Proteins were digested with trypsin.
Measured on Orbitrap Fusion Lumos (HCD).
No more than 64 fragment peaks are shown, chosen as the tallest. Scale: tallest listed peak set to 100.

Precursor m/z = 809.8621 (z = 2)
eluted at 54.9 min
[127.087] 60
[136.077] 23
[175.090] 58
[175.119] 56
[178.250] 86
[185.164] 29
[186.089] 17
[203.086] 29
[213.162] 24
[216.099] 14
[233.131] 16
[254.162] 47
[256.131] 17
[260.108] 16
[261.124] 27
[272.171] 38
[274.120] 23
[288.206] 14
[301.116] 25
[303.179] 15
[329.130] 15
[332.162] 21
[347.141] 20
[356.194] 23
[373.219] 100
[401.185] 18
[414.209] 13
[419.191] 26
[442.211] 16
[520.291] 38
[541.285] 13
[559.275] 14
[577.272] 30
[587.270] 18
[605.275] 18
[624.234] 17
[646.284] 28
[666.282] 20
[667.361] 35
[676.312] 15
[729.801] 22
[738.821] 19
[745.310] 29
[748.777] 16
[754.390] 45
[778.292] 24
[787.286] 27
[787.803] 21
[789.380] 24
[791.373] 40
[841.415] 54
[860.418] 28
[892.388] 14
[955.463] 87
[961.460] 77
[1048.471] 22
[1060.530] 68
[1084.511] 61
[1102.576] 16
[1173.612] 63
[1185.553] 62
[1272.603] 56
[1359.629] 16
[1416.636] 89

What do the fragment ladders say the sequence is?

Taking the precursor at m/z 809.8621 with its charge of 2+, we get a neutral mass of 1617.710 Da.

y ladder (C-terminus first), start = water + proton (19.018):
y1 175.119: +156.101 = R
y3 373.219: +198.100 = a gap that fits P + T (order open)
y4 520.291: +147.072 = F
y5 667.361: +147.070 = F
y6 754.390: +87.029 = S
y7 841.415: +87.025 = S
y8 955.463: +114.048 = N
y9 1084.511: +129.048 = E
y10 1185.553: +101.042 = T
y11 1272.603: +87.050 = S
y12 1359.629: +87.026 = S
y13 1416.636: +57.007 = G
From the end of the y ladder to the whole peptide (MH+): 202.08 = a gap that fits A + M, or T + T (order open)

b series, reading in from the N-terminus, initial value a proton (1.007):
b2 203.086: +202.079 = a gap that fits A + M, or D + S, or T + T (order open)
b3 260.108: +57.022 = G
b4 347.141: +87.033 = S
b(n) 778.292: +431.151 = a gap (residues unknown)

Partial sequence: [202.079]GSSTENSSFF[198.100]R.

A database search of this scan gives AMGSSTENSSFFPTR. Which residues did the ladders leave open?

AM accounts for the 202.079 gap (calc. 202.078).
PT accounts for the 198.100 gap (calc. 198.100).
Its calculated mass is 1617.709 Da, and the precursor gives 1617.710.

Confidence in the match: 99%
Fragment annotation: 175.090 a2, 175.119 y1, 203.086 b2, 260.108 b3, 329.130 b4-H2O, 347.141 b4, 356.194 y3-NH3, 373.219 y3, 520.291 y4, 667.361 y5, 754.390 y6, 778.292 b8, 841.415 y7, 955.463 y8, 1084.511 y9, 1185.553 y10, 1272.603 y11, 1359.629 y12, 1416.636 y13